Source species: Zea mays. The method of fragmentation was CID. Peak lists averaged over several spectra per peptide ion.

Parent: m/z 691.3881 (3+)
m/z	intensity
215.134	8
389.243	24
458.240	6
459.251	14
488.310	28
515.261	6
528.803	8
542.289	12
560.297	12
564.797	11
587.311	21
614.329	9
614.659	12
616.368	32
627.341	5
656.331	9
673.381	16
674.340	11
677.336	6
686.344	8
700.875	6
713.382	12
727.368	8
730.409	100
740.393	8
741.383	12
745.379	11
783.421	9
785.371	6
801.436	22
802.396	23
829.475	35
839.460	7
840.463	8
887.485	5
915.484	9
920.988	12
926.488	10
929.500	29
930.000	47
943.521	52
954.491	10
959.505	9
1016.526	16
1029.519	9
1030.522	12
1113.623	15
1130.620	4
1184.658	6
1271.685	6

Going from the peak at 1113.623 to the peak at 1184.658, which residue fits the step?
gap=71.035; residue=alanine (A); residue mass=71.037

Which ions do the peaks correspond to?
389.24 is y_3 +LTR, 488.31 is y_4 +V, 616.37 is y_5 +Q, 730.41 is y_6 +N, 829.48 is y_7 +V, 943.52 is y_8 +N, 528.80 is y_9++ +L, 1113.62 is y_10 +G, 1184.66 is y_11 +A, 1271.69 is y_12 +S, 929.50 is y_17++, 215.13 is b_2 +IT, 560.30 is b_5 +PTF, 673.38 is b_6 +L, 801.44 is b_7 +Q, 959.51 is b_9 +SA, 1016.53 is b_10 +G, 713.38 is y_6-NH3, 926.49 is y_8-NH3, 627.34 is y_12-H2O++, 920.99 is y_17-NH3++, 542.29 is b_5-H2O, 783.42 is b_7-H2O, 459.25 is PTFL internal, 587.31 is PTFLQ internal, 674.34 is PTFLQS internal, 930.00 is y_17++ isotope

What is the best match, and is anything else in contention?
- ITPTFLQSAGLNVNQVLTR (99%)

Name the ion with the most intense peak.
Assignment for m/z 730.409: y_6, i.e. the last 6 residues (NQVLTR), charge 1+.

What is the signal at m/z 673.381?
m/z 673.381, ion b_6, the first 6 residues (ITPTFL), charge 1+.

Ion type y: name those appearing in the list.
y3, y4, y5, y6, y7, y8, y9, y10, y11, y12 and y17.

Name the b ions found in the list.
b2, b5, b6, b7, b9 and b10.